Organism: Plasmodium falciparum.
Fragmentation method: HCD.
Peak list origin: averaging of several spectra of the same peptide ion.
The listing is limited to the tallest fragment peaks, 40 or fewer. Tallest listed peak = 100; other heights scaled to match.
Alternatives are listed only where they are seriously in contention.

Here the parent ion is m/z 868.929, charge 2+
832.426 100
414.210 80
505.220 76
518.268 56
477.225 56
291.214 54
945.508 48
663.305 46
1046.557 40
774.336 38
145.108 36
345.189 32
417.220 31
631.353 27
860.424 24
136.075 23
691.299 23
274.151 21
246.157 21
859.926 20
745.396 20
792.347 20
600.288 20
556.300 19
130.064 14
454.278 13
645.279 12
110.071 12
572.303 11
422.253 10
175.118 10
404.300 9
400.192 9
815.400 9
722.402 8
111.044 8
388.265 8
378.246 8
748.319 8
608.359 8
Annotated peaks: {"y8": 832.426, "b3": 505.220, "y5": 518.268, "a3": 477.225, "y9": 945.508, "a4": 663.305, "y10": 1046.557, "b5-H2O": 774.336, "tag ion": 145.108, "b2": 345.189, "y4": 417.220, "y6": 631.353, "prec-NH3^2": 860.424, "b4": 691.299, "b1": 274.151, "a1": 246.157, "prec-H2O^2": 859.926, "y7": 745.396, "b5": 792.347, "y1": 175.118, "y4-NH3": 400.192, "y8-NH3": 815.400}
Candidate: [iTRAQ4plex]-EAC[Carbamidomethyl]WTISNITAGNR (confidence 0.99)
Backbone bonds with an ion: 11 of 13 | Order taken from the database: A11-N13